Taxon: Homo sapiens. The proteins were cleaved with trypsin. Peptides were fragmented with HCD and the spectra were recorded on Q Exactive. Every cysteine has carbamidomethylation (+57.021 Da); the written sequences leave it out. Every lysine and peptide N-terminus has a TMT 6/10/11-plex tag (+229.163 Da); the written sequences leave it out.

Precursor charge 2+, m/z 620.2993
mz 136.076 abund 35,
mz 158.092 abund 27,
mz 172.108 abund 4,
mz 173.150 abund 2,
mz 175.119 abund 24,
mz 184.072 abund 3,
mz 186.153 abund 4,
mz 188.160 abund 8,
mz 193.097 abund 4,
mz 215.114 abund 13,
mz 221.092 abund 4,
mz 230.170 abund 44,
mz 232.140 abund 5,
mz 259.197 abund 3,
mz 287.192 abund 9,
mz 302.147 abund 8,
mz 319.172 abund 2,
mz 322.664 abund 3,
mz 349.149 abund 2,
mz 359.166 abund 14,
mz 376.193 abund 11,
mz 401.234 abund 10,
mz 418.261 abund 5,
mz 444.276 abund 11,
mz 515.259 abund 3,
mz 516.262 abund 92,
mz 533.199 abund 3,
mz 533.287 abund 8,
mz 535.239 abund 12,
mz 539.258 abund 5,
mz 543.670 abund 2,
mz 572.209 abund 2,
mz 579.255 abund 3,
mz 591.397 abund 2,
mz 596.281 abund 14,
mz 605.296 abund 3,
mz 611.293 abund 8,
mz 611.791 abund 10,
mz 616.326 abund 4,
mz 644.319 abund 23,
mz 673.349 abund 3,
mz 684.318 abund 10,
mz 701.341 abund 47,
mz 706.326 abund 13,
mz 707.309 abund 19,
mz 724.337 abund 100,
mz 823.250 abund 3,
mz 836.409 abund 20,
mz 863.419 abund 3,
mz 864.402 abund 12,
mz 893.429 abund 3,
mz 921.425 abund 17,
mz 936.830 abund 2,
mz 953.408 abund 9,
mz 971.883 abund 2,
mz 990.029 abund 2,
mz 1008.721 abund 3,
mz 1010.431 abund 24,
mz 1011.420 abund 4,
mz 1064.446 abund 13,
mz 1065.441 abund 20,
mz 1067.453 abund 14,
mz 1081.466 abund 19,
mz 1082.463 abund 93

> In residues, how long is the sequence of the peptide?
11 residues.

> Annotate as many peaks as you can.
175.119 y1 +R; 232.140 y2 +G; 319.172 y3 +S; 376.193 y4 +G; 539.258 y5 +Y; 596.281 y6 +G; 724.337 y7 +Q; 953.408 y10 +GGD; 287.192 b1 +G; 401.234 b3 +GG; 516.262 b4 +D; 644.319 b5 +Q; 701.341 b6 +G; 864.402 b7 +Y; 921.425 b8 +G; 158.092 y1-NH3; 215.114 y2-NH3; 302.147 y3-NH3; 359.166 y4-NH3; 579.255 y6-NH3; 706.326 y7-H2O; 707.309 y7-NH3; 684.318 b6-NH3; 259.197 a1; 616.326 a5; 673.349 a6; 836.409 a7; 893.429 a8; 611.293 precursor-H2O²⁺; 611.791 precursor-NH3²⁺; 193.097 int. GY-CO; 221.092 int. GY; 349.149 int. QGY; 136.076 imm(Y); 230.170 intact tag

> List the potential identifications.
GGGDQGYGSGR (very high)

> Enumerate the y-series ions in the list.
y1, y2, y3, y4, y5, y6, y7 and y10.

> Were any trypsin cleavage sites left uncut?
None.

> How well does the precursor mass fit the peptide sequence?
Theoretical m/z = 620.2994, thus error = -0.2 ppm.